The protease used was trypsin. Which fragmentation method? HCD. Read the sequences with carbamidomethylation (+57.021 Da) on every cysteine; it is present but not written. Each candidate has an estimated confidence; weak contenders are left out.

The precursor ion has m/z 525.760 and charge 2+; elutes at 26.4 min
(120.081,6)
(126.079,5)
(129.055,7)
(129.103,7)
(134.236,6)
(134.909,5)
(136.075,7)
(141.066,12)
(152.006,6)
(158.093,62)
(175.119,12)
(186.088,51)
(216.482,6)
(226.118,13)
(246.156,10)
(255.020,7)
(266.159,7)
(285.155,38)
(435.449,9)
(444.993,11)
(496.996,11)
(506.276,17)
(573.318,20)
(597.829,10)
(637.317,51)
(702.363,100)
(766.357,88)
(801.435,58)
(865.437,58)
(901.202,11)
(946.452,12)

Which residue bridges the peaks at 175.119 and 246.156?
Observed difference: 71.037. Matching residue: alanine (A). Residue mass: 71.037.

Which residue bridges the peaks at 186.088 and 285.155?
The gap equals 99.067 and corresponds to valine (V), which has a residue mass of 99.068.

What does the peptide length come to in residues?
Its length is 9 residues.

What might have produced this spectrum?
NAVEMM(+15.99)IAR (near certain)

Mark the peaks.
158.093 is a2+, 175.119 is y1+, 186.088 is b2+, 246.156 is y2+, 285.155 is b3+, 506.276 is y4+, 573.318 is y5-CH4SO+, 637.317 is y5+, 702.363 is y6-CH4SO+, 766.357 is y6+, 801.435 is y7-CH4SO+

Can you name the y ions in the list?
y1, y2, y4, y5 and y6.

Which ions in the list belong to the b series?
b2 and b3.